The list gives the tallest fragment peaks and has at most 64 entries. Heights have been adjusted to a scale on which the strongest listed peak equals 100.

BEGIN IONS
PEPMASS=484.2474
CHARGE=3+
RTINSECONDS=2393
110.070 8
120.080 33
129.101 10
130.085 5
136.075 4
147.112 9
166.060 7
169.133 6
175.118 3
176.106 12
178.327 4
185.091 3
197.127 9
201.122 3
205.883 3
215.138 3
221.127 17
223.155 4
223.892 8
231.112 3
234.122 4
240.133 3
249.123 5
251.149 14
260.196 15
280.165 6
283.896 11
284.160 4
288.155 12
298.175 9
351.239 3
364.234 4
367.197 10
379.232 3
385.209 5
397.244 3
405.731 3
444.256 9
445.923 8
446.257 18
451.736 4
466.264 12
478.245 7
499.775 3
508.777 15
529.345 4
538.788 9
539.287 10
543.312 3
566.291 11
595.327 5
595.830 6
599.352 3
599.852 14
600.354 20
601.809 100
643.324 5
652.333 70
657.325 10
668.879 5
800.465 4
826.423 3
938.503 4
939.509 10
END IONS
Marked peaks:
175.118 y1 +R
529.345 y4 +LIQ
800.465 y6 +RD
444.256 y7++ +S
508.777 y8++ +E
566.291 y9++ +D
601.809 y10++ +A
652.333 y11++ +T
249.123 b2 +FT
499.775 y8-H2O++
643.324 y11-H2O++
231.112 b2-H2O
221.127 a2
478.245 parent-H2O+++
120.080 F immonium
Shortlist:
1. FTADESRDLIQR	0.99
Molecular formula: C61H99N19O22; Theoretical neutral mass: 1449.7212 Da; Intensity explained: 45%; Cleavages seen: 8 of 11; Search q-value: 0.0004; Order not fixed by the main ion series: R7-D8, L9-Q11

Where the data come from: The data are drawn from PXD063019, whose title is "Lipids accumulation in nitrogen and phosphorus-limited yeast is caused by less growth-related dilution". The study's record names Yarrowia lipolytica and Rhodotorula toruloides. Recorded for this sample: strain: IFO0880; material: cells; method: label-free data-dependent acquisition, Orbitrap Fusion Lumos. The proteins had been digested by trypsin. Frag. method: HCD.